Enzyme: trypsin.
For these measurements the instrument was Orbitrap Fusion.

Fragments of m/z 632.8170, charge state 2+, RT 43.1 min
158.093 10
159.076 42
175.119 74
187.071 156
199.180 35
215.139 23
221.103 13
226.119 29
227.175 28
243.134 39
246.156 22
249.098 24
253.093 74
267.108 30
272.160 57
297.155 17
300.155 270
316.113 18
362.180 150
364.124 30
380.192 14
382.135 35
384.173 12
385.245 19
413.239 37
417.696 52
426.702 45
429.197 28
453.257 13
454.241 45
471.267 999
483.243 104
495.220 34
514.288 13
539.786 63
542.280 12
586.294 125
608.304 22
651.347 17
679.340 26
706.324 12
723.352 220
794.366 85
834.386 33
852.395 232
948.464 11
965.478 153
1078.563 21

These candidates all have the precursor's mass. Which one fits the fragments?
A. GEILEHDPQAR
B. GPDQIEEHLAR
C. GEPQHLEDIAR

Which one? A, GEILEHDPQAR.

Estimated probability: 99%
Fragment assignments: 471.267 y4, 300.155 b3, 852.395 y7, 723.352 y6, 187.071 b2, 965.478 y8, 362.180 y6++, 586.294 y5, 483.243 y8++, 794.366 b7, 253.093 internal HD, 175.119 y1, 539.786 y9++, 272.160 a3, 417.696 y7-H2O++, 426.702 y7++, 454.241 y4-NH3, 159.076 a2, 243.134 internal EI, 413.239 b4, 199.180 internal IL-CO, 382.135 internal EHD, 495.220 internal LEHD, 834.386 y7-H2O, 267.108 internal EH, 364.124 internal EHD-H2O, 226.119 internal PQ, 227.175 internal IL, 679.340 b6, 249.098 internal EH-H2O, 215.139 internal EI-CO, 246.156 y2, 1078.563 y9, 385.245 a4, 651.347 a6, 297.155 internal PQA, 380.192 internal LEH, 453.257 y4-H2O, 514.288 a5, 542.280 b5, 706.324 y6-NH3, 158.093 y1-NH3